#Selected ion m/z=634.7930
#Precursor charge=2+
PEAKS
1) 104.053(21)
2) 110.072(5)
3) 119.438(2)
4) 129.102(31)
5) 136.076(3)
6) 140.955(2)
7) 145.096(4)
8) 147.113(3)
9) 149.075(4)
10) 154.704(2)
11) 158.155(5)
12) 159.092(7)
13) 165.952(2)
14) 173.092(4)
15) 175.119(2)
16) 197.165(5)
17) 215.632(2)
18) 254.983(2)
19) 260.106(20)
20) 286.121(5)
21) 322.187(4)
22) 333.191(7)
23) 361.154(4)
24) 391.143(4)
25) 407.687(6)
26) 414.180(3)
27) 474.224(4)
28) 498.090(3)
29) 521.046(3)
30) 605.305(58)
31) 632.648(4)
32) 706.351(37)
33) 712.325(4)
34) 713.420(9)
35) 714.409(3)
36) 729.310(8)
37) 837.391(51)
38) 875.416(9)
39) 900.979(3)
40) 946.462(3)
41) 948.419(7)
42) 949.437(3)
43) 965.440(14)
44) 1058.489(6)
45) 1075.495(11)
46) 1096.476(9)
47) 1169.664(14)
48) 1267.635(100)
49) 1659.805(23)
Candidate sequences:
1. ATMQMTPGEFR | almost certain
PTMs: none
Chemical formula: C53H85N15O17S2
Theoretical neutral mass: 1267.5689 Da
Precursor error: +2.0 ppm
Matched intensity: 42%
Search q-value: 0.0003
Protein match: KN motif and ankyrin repeat domain-containing protein 1 (KANK1, Q14678)
Protein's organism: Homo sapiens
Precursor neutral mass: 1267.571 Da
Residues whose order the peaks leave open: A1-T2, M3-Q4, P7-E9
Peak annotations: 104.053 [immonium M], 145.096 [a2], 173.092 [b2], 175.119 [y1], 260.106 [MQ internal], 286.121 [b3-H2O], 322.187 [y2], 361.154 [TMQ internal], 391.143 [MQM internal], 414.180 [b4-H2O], 474.224 [y8-H2O^2+], 605.305 [y5], 706.351 [y6], 837.391 [y7], 948.419 [y8-NH3]

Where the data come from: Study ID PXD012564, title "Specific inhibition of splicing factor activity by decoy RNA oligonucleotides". The sample analysed here came from Homo sapiens. The sample: strain: HEK293; material: nuclear extract; extract: biotinylated RNA oligonucleotide pull-down. The digesting enzyme was trypsin. Mass spectrometer used: Q Exactive. Where isotope peaks gave a fragment's charge, it was converted to its singly charged m/z.